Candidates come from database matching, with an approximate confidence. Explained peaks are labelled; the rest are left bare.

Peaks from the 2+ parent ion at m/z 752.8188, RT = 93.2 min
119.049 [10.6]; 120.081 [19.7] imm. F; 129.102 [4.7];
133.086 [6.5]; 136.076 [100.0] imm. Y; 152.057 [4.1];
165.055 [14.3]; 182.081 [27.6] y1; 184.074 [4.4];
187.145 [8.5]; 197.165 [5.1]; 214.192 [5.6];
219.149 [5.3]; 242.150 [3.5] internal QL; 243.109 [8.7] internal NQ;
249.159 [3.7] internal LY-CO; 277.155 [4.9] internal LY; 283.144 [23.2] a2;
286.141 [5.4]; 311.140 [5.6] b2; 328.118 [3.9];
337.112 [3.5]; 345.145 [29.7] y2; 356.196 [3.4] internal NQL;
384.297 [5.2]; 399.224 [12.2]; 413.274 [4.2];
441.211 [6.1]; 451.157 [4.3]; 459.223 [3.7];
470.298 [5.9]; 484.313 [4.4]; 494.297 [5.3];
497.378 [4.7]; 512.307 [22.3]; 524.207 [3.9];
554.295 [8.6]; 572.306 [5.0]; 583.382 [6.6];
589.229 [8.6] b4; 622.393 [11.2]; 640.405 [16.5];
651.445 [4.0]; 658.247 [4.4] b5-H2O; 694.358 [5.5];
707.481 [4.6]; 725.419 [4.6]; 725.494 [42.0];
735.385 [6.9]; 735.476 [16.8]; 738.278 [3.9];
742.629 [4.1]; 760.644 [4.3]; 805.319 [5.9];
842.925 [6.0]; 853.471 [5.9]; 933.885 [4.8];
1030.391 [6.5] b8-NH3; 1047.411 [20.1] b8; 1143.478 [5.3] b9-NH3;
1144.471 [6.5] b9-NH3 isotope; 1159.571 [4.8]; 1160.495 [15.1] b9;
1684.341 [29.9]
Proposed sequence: FYYDSENQLYY
P(correct): 99%
Other possibilities: -
Modified residues: none; Formula: C72H89N13O23; Theoretical neutral mass: 1503.6194 Da; From protein: Angiogenic factor with G patch and FHA domains 1 (AGGF1, Q8N302); Measured neutral mass: 1503.623 Da

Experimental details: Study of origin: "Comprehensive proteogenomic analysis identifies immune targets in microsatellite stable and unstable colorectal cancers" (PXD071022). Material from Homo sapiens was analysed. Sample conditions: material: primary tumor tissue (colon); clinical group: colorectal adenocarcinoma; extract: HLA class I peptides (W6/32 immunoprecipitation). The peptides were analyzed without enzymatic digestion. Mass spectrometer used: Orbitrap Ascend.